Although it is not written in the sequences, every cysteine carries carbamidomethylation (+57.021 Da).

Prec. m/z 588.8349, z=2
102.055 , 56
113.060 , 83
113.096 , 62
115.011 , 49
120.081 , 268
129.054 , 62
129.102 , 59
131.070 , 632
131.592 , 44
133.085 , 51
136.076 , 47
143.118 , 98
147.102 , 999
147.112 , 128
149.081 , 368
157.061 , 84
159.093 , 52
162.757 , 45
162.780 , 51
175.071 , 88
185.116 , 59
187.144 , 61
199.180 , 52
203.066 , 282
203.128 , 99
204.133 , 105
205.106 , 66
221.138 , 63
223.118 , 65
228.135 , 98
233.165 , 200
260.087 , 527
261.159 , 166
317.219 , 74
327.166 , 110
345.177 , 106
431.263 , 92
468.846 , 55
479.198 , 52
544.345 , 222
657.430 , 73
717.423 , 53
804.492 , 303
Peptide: SDGIFIINLGK
Assignment confidence: confident, 99%
Alternatives: nothing close
Molecular formula: C54H89N13O16; Mass error: +0.2 ppm; Protein match: Small ribosomal subunit protein uS2 (OsI_11954, A2XHR6); Residues: 49-59; Organism: Oryza sativa; Residues the ladder does not order: S1-D2
Interpreted peaks: y1 +K at 147.112, y2 +G at 204.133, y3 +L at 317.219, y4 +N at 431.263, y5 +I at 544.345, y6 +I at 657.430, y7 +F at 804.492, b2 +SD at 203.066, b3 +G at 260.087, y1-H2O at 129.102, a2 at 175.071, F immonium at 120.081

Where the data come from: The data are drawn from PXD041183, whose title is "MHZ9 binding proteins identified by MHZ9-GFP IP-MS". Species of origin: Oryza sativa. Recorded for this sample: material: etiolated seedlings; treatment: ethylene; dose: 10 μL/L; time: 8 h ethylene, 2-day-old seedlings; extract: GFP-Trap immunoprecipitation. The protease used was trypsin. The mass spectrometer was Q Exactive.